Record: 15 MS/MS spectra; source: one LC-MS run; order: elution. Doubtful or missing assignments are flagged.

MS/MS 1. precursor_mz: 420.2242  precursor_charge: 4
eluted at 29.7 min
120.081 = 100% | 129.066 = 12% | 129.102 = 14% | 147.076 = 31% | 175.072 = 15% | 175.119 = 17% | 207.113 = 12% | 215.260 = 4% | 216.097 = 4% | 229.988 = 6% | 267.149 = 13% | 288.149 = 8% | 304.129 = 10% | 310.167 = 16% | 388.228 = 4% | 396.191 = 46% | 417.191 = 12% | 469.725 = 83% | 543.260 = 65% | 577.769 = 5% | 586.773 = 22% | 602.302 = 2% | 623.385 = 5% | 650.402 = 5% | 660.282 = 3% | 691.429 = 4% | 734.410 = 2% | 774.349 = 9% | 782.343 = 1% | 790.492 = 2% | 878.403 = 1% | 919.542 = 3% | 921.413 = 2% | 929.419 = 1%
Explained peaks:
ion	m/z
y2-NH3++	147.076
b3+	417.191
b2+	288.149
y5+	691.429
b6+	660.282
y7+	919.542
y6+	790.492
Shortlist:
1. RMEADGVEVKRPKY 90%
Error: +0.5 ppm; Cleavages seen: 6 of 13; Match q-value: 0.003; Source protein: Protein Red (Ik, Q9Z1M8)

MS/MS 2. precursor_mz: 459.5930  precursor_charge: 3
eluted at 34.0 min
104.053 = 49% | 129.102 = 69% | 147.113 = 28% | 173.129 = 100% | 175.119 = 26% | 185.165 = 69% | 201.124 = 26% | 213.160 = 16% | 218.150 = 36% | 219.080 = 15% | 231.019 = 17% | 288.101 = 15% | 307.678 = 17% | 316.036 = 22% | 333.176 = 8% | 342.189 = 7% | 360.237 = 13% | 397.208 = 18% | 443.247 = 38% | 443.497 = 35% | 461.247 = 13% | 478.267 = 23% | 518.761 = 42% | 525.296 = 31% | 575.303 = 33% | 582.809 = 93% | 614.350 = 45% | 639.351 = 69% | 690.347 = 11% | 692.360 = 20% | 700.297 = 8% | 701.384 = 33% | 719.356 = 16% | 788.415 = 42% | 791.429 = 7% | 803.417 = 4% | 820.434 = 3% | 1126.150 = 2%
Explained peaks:
ion	m/z
y9++	582.809
y1-H2O+	129.102
y10++	639.351
a2+	185.165
y8++	525.296
y1+	147.113
b2+	213.160
y5++	360.237
Shortlist:
1. VLDTNDRFLRK 95%
Error: -0.0 ppm; Cleavages seen: 5 of 10; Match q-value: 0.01
Likely interfering peptide: MSSPLADAK, charge 2, m/z 460.23; its peaks: y2+ 218.150, b2+ 219.080, y3+ 333.176, y6+ 614.350, y7+ 701.384, y8+ 788.415

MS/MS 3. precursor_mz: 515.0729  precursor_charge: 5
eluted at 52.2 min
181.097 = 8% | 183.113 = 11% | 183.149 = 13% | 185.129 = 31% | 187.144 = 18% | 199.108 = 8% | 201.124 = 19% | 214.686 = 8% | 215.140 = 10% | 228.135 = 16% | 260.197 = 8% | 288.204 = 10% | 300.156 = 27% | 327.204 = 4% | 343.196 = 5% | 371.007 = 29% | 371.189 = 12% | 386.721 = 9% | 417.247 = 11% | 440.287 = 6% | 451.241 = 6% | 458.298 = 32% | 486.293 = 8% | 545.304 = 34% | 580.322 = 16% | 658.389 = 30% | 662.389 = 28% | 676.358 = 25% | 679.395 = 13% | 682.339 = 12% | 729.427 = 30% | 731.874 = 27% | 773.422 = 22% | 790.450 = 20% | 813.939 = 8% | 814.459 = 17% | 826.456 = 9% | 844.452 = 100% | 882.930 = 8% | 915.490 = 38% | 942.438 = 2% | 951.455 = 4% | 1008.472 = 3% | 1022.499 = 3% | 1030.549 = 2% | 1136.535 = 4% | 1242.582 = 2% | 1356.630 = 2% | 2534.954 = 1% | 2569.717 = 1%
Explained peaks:
ion	m/z
y4+	458.298
y6+	662.389
b15++	731.874
y13++	676.358
y7-NH3+	773.422
y7+	790.450
b3+	228.135
y7-H2O++	386.721
y2+	260.197
b18-NH3++	882.930
y4-H2O+	440.287
b4+	327.204
Shortlist:
1. VGAVNADKHQSLGGQYGVQGFPTIK 90%
Error: +1.5 ppm; Cleavages seen: 8 of 24; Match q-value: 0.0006; Source protein: Protein disulfide-isomerase A6 (Pdia6, Q922R8)

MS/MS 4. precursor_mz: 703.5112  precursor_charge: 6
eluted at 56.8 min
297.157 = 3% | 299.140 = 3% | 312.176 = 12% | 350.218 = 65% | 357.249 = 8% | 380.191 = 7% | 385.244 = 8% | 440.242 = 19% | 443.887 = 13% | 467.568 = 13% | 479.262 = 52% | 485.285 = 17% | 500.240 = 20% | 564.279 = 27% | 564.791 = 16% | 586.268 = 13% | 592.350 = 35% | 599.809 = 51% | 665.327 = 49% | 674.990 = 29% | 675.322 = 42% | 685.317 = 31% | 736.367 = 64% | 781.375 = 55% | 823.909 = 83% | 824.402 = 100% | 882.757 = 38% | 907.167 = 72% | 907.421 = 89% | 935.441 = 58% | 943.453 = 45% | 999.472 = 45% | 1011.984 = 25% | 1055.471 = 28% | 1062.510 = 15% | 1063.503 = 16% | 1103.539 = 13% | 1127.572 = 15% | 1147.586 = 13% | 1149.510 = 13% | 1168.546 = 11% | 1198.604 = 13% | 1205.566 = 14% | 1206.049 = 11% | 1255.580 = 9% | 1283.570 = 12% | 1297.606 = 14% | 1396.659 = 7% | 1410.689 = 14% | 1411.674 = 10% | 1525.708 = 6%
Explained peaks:
ion	m/z
y22+++	824.402
b16++	823.909
b3+	350.218
y13++	736.367
y21+++	781.375
b4+	479.262
y10++	599.809
y11++	665.327
y8+	999.472
y17++	943.453
y18+++ iso1	675.322
b25+++	882.757
b5+	592.350
y5+	685.317
y18+++	674.990
y18++	1011.984
y8++	500.240
y3+	440.242
y9+	1127.572
y19++	1062.510
y12+++	467.568
y11+++	443.887
y10+	1198.604
y2+	312.176
HIE internal	380.191
Shortlist:
1. VHIEIGPDGRVTGEADVEFATHEDAVAAMAKDKANMQHR 99%
Error: +0.2 ppm; Cleavages seen: 19 of 38; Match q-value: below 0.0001; Source protein: Heterogeneous nuclear ribonucleoprotein H2 (Hnrnph2, P70333)

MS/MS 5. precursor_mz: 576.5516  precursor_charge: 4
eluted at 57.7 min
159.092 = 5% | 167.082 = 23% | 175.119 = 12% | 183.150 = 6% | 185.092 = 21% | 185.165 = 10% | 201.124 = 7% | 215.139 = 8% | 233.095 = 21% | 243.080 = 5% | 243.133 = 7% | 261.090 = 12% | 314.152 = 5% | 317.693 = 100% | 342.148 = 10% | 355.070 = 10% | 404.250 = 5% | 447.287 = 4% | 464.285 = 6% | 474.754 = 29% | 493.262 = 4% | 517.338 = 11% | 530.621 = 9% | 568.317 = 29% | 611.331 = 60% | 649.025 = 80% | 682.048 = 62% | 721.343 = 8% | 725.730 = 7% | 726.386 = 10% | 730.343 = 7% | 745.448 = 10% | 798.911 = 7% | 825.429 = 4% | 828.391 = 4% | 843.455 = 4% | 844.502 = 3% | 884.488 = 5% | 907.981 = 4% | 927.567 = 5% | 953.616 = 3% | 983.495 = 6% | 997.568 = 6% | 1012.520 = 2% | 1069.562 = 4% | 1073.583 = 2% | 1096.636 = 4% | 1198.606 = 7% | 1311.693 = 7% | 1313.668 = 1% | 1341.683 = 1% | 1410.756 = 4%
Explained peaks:
ion	m/z
y4+	517.338
y6+	745.448
b12-H2O++	721.343
b12++	730.343
W immonium	159.092
y3+	404.250
b14-H2O++	828.391
y9+	1073.583
Shortlist:
1. ETAHWKPPPWNDVDILKEK 85%
2. something unlisted 15%
Error: +1.2 ppm; Cleavages seen: 5 of 18; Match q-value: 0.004; Source protein: NADH dehydrogenase [ubiquinone] iron-sulfur protein 2, mitochondrial (Ndufs2, Q91WD5)

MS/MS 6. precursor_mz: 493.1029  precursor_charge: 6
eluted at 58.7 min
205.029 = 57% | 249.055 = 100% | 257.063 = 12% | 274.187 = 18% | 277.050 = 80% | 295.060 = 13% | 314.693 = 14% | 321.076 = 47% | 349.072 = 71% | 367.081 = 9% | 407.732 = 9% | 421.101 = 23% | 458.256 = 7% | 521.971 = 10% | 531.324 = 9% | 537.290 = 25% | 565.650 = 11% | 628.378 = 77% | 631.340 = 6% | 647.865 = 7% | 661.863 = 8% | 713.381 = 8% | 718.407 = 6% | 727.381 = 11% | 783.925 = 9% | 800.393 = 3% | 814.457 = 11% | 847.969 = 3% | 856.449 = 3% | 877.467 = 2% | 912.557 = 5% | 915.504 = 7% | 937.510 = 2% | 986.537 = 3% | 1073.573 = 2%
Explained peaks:
ion	m/z
y5+	628.378
y9++	537.290
y2+	274.187
y5++	314.693
b14+++	565.650
y6+	814.457
b13+++	521.971
y6++	407.732
y4+	531.324
y7++	458.256
y7+	915.504
b14++	847.969
y8+	986.537
y9+	1073.573
Shortlist:
1. KIVDQIRPDRQTLMWSATWPKEVR 90%
Error: -0.6 ppm; Cleavages seen: 9 of 23; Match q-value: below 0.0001

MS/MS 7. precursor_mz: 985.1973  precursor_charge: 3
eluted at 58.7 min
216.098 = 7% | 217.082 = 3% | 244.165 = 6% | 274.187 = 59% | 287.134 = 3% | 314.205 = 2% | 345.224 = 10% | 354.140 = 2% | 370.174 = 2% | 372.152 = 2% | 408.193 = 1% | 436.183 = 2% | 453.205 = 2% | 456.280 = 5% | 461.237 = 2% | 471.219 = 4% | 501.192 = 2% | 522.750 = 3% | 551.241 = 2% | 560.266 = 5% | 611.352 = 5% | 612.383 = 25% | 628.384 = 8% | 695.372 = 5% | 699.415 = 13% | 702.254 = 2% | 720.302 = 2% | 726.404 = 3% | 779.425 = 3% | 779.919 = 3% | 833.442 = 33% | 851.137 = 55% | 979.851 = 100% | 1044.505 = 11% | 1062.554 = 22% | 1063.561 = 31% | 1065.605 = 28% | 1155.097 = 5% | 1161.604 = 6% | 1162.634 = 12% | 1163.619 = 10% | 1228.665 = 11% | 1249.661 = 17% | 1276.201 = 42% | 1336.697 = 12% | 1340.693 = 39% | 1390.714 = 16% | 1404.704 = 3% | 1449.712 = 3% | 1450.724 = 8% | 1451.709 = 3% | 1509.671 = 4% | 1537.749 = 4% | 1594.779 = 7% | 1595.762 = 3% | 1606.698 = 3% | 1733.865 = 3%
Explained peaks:
ion	m/z
y2+	274.187
b21++	1276.201
b22++	1340.693
b9+	1065.605
y20++	1249.661
y11+	1390.714
b19++	1163.619
y5+	628.384
b19-NH3++	1155.097
b10++	611.352
b4+	456.280
Shortlist:
1. KIVDQIRPDRQTLMWSATWPKEVR 90%
Error: -1.9 ppm; Cleavages seen: 7 of 23; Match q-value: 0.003

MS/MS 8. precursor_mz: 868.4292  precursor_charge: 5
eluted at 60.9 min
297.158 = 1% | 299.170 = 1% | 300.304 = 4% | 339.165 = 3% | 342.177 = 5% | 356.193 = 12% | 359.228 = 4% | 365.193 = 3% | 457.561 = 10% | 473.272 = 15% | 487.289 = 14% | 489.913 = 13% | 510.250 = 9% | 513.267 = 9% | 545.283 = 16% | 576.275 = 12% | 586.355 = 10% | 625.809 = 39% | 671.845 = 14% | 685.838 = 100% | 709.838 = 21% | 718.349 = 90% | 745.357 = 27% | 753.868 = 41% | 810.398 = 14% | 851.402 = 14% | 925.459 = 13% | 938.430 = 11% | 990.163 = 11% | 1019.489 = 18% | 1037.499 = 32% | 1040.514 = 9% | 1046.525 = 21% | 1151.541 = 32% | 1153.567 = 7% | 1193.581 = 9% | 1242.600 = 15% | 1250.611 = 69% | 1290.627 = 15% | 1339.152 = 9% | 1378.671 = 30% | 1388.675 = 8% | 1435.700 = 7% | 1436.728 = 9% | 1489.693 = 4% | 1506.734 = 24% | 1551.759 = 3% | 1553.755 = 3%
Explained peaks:
ion	m/z
b12++	685.838
y26-H2O++	1378.671
y24++	1290.627
y7+	810.398
b13+++	489.913
y26+++	925.459
y28+++	990.163
b12+++	457.561
y13+	1436.728
y9+	1040.514
y22++	1193.581
y25++	1339.152
y14+	1551.759
Shortlist:
1. R(me)GPSRYGPQYGHPPPPPPPPDYGPHADSPVLMVYGLDQSK 45%
2. RGPSR(me)YGPQYGHPPPPPPPPDYGPHADSPVLMVYGLDQSK 45%
The peaks do not settle the modification site.
Source protein: Heterogeneous nuclear ribonucleoprotein L (Hnrnpl, Q8R081)
Likely interfering peptide: HVQNGLDSSVNVQGAVL, charge 2, m/z 868.95; its peaks: y4+ 359.228, b3+ 365.193, y5+ 487.289, y6+ 586.355, b8+ 851.402, b9+ 938.430, b10+ 1037.499, b11+ 1151.541, b12+ 1250.611, b14+ 1435.700, b15+ 1506.734

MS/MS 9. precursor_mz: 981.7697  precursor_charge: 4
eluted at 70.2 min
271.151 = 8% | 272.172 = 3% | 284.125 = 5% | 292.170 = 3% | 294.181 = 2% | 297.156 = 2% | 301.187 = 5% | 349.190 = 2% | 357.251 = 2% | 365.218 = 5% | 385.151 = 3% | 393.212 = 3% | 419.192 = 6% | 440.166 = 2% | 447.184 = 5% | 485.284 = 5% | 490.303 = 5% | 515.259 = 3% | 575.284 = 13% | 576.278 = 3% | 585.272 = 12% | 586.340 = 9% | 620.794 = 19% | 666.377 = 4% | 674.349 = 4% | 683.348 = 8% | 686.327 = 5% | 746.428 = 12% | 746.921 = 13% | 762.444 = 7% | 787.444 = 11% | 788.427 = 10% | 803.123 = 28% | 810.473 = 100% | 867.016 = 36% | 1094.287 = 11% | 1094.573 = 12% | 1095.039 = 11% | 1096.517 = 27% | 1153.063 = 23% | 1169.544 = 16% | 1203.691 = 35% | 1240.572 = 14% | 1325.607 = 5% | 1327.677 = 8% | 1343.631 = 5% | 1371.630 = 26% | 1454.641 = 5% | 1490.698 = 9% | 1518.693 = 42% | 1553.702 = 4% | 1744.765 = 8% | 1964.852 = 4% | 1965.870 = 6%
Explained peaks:
ion	m/z
y15++	810.473
b13+	1518.693
y16++	867.016
y22++	1203.691
b19++	1096.517
b12+	1371.630
b20++	1153.063
b11++	620.794
b10+	1169.544
b11+	1240.572
PEGYK internal	575.284
b10++	585.272
a13+	1490.698
b15+	1744.765
b2+	271.151
b6+	683.348
b17+ iso1	1965.870
PEGY internal	447.184
PEG internal	284.125
a12+	1343.631
b17+	1964.852
PEGYKV internal	674.349
b10-H2O++	576.278
GYK internal	349.190
Shortlist:
1. NRPLSDEELDAMFPEGYKVLPPPAGYVPIRTPARK 90%
Error: +2.4 ppm; Cleavages seen: 10 of 34; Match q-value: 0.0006; Source protein: Splicing factor 3B subunit 1 (Sf3b1, Q99NB9)

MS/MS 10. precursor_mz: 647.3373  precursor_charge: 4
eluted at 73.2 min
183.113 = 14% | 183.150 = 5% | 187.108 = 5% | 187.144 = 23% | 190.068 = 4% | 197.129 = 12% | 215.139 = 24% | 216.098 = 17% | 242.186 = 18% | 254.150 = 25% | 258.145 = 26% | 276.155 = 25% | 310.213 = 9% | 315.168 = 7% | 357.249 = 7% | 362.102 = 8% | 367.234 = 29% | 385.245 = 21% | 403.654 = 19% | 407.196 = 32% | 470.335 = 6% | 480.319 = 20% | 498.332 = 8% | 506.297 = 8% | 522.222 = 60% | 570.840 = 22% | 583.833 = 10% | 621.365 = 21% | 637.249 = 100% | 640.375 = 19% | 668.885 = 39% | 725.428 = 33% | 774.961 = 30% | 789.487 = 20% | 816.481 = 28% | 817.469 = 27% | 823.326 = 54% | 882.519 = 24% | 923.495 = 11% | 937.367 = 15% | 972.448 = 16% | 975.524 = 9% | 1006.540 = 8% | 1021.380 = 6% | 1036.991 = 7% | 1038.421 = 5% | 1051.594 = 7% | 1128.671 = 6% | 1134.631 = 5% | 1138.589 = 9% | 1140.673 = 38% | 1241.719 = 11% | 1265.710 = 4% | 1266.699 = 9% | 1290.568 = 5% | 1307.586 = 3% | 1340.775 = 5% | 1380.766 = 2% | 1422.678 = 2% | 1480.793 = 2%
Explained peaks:
ion	m/z
y5+	637.249
y4+	522.222
y6+	823.326
b12++	668.885
b13++	725.428
y3+	407.196
b14++	774.961
b4-H2O+	367.234
b15-H2O++	816.481
y2-H2O+	258.145
y2+	276.155
LT internal	215.139
LT-CO internal	187.144
b4+	385.245
b5-H2O+	480.319
b11++	640.375
y6-NH3++	403.654
TN internal	216.098
y7+	937.367
LT-H2O internal	197.129
DDM internal	362.102
b5+	498.332
VTN internal	315.168
a4+	357.249
a5+	470.335
y8+	1038.421
y11-NH3+	1290.568
y11+	1307.586
Shortlist:
1. GILTLK(me)YPIEHGIVTNWDDMEK 85%
2. GILTLKYPIE(me)HGIVTNWDDMEK 5%
The peaks do not settle the modification site.
Error: +0.1 ppm; Cleavages seen: 12 of 21; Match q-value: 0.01

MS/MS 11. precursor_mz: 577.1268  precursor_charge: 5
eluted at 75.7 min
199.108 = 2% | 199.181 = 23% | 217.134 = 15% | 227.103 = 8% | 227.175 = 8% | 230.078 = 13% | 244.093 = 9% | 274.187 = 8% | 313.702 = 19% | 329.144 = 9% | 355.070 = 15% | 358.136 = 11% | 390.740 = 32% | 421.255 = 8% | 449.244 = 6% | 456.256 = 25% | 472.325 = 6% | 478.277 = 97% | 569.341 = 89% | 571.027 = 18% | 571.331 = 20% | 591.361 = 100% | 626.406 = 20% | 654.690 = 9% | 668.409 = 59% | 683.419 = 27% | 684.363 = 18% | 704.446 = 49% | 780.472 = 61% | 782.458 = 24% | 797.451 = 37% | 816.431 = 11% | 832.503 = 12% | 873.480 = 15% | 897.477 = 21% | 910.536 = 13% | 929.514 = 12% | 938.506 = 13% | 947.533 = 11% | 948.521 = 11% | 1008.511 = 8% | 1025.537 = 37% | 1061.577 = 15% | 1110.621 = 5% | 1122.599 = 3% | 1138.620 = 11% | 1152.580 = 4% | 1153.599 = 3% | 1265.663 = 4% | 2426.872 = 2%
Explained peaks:
ion	m/z
b5+	569.341
y8+	780.472
b7+	797.451
y8++	390.740
y7+	683.419
LGRE internal	456.256
a2+	199.181
y6++	313.702
b8+	910.536
b16++	929.514
b2+	227.175
y4+	472.325
b11+	1265.663
Shortlist:
1. ILGRELDLPEELVSRHPFPGPGLAIR 90%
Error: +0.1 ppm; Cleavages seen: 10 of 25; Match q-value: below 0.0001; Source protein: GMP synthase [glutamine-hydrolyzing] (Gmps, Q3THK7)

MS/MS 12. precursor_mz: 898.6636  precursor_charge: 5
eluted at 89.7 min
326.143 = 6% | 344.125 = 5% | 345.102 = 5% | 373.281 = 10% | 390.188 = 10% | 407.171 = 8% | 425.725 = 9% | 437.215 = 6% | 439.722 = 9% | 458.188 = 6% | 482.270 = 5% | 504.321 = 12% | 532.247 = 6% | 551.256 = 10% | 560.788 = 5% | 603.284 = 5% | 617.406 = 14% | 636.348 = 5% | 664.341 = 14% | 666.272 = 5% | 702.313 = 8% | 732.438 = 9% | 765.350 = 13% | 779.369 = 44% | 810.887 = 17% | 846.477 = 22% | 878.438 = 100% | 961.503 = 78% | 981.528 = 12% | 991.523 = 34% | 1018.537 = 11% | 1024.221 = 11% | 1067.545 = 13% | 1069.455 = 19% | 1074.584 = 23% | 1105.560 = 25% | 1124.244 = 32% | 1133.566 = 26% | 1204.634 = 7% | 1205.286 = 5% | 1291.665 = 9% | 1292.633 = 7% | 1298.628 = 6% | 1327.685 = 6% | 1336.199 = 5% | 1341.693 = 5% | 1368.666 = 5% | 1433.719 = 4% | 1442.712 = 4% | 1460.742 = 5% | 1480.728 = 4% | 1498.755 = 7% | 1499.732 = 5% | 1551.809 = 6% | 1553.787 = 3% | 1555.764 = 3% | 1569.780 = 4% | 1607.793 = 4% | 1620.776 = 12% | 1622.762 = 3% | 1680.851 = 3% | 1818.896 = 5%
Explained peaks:
ion	m/z
b8+	878.438
y8+	961.503
b7+	779.369
b9+	991.523
b30+++	1105.560
y9+	1074.584
y7+	846.477
b6+	664.341
y5+	617.406
b29+++	1067.545
y4+	504.321
y3+	373.281
b5+	551.256
b7++	390.188
y6+	732.438
b8++	439.722
y32+++	1204.634
b24-NH3++	1327.685
b4+	437.215
LDND internal	458.188
b10++	560.788
DND internal	345.102
b24++	1336.199
y13+	1460.742
y16+	1818.896
a6+	636.348
Shortlist:
1. LGEHNIDVLEGNEQFINAAK(me)IITHPNFNGNTLDNDIMLIK 90%
Error: +1.5 ppm; Cleavages seen: 18 of 39; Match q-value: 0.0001; Source protein: Trypsin (P00761)

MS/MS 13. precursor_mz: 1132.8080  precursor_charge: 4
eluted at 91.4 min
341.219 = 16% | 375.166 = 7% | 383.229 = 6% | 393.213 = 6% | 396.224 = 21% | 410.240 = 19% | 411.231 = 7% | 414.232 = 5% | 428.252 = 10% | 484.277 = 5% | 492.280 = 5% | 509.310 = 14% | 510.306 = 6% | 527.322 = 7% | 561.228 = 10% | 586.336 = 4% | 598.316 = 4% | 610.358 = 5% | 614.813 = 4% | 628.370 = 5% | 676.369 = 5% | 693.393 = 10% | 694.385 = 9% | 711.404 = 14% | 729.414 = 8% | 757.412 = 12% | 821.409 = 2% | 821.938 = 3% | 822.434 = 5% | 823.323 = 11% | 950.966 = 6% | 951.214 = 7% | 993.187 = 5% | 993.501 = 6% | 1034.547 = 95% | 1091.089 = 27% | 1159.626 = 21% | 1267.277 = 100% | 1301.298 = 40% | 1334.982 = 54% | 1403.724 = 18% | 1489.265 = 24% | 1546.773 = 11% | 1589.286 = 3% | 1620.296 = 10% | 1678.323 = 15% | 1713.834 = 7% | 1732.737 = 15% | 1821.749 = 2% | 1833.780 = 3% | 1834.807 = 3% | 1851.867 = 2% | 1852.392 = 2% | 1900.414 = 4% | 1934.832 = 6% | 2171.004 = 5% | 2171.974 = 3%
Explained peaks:
ion	m/z
y33+++	1267.277
y18++	1034.547
y19++	1091.089
y26++	1489.265
y20++	1159.626
b4-H2O+	410.240
b3+	341.219
b5-H2O+	509.310
b7-H2O+	711.404
y13++	757.412
y27++	1546.773
b4+	428.252
y28++	1620.296
PYNAD internal	561.228
b7+	729.414
PYN internal	375.166
b4-NH3+	411.231
b5+	527.322
y26+++	993.187
IQEL internal	484.277
y14++ iso1	822.434
b6-H2O+	610.358
b6+	628.370
y33++	1900.414
b17-H2O+	1834.807
y14++	821.938
y32++	1851.867
Shortlist:
1. LNLSVTTPYNADFDGDEMNLHLPQSLETRAEIQELAMVPR 90%
Error: -0.5 ppm; Cleavages seen: 14 of 39; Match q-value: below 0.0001; Source protein: DNA-directed RNA polymerase II subunit RPB1 (Polr2a, P08775)

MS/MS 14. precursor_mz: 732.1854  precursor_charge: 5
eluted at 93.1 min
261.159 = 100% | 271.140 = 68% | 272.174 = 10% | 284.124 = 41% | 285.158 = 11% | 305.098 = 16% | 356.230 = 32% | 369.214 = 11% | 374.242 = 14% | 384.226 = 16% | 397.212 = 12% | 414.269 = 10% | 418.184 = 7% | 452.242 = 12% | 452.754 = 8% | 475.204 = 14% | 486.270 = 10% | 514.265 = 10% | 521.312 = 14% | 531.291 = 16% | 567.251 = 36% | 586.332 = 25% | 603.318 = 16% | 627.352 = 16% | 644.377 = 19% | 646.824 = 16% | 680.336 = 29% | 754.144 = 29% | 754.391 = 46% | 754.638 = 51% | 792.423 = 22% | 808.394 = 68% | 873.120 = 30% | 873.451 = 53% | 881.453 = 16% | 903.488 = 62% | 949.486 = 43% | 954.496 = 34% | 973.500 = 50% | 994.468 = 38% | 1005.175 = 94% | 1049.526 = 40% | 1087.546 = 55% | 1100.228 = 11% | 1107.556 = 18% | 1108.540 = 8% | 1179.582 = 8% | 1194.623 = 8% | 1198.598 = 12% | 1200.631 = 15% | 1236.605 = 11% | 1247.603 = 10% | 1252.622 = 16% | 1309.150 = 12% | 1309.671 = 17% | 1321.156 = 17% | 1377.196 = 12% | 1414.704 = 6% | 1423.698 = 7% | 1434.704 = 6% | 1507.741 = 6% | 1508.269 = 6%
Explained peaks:
ion	m/z
b2+	261.159
y26+++	1005.175
VGN internal	271.140
y8+	903.488
y22+++ iso1	873.451
b17++	973.500
PAD internal	284.124
y3-H2O+	356.230
y22+++	873.120
b6+	644.377
b5+	531.291
VGNL internal	384.226
y11+	1252.622
b6-NH3+	627.352
y4+	521.312
y3+	374.242
y22++	1309.150
y8++	452.242
b5-NH3+	514.265
b21-NH3++	1194.623
y13-NH3+	1434.704
y24-NH3++	1414.704
Shortlist:
1. LFVGNLPADITEDEFKRLFAKYGEPGEVFINK 90%
Error: -0.6 ppm; Cleavages seen: 9 of 31; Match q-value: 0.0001; Source protein: Splicing factor, proline- and glutamine-rich (Sfpq, Q8VIJ6)
Likely interfering peptide: HTDNVIQWLNAMDEIGLPK, charge 3, m/z 732.04; its peaks: y4+ 414.269, b5+ 567.251, b6+ 680.336, b7+ 808.394, b8+ 994.468, y10+ 1087.546, b9+ 1107.556, y11+ 1200.631

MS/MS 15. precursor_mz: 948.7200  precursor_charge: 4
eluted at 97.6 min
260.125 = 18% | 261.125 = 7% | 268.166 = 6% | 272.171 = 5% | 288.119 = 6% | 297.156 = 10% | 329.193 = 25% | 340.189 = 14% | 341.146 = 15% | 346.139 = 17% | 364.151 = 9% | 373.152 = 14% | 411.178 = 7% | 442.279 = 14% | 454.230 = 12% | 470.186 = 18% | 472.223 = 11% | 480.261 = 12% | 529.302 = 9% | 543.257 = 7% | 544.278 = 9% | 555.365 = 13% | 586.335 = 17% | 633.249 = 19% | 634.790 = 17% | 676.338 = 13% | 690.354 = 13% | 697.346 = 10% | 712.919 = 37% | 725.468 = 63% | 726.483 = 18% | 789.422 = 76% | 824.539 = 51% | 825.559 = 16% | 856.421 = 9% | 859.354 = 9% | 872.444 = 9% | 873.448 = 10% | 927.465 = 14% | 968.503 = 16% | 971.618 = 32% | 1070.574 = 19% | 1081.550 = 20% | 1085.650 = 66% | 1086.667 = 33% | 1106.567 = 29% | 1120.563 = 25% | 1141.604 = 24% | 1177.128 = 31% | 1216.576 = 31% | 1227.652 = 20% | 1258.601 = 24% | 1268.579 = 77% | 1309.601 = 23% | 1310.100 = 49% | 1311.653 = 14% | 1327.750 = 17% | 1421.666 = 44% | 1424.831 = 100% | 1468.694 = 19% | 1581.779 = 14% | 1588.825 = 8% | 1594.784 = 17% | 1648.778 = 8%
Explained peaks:
ion	m/z
y9+	1268.579
y26+++	1081.550
y11+	1468.694
y9++	634.790
b3-H2O+	346.139
y12+	1581.779
y3+	480.261
b3+	364.151
Shortlist:
1. FSEADVSSDLRKEVENLYKLSLPEDFYHFWK 60%
2. something unlisted 40%
Likely interfering peptide: VSDKVM(ox)IPQDEYPEINFVGLLIGPR, charge 3, m/z 949.17; its peaks: y2+ 272.171, y3+ 329.193, y4+ 442.279, b5+ 529.302, y5+ 555.365, b6+ 676.338, y7+ 725.468, b7+ 789.422, y8+ 824.539, y10+ 1085.650, b11+ 1258.601, b12+ 1421.666, y13+ 1424.831

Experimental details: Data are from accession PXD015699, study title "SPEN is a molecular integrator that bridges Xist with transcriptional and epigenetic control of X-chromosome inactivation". Sample: Mus musculus. Sample details: material: nuclear extract; extract: GFP-trap immunoprecipitate. The protein sample was treated with trypsin for digestion. Instrument: Q Exactive HF-X, HCD.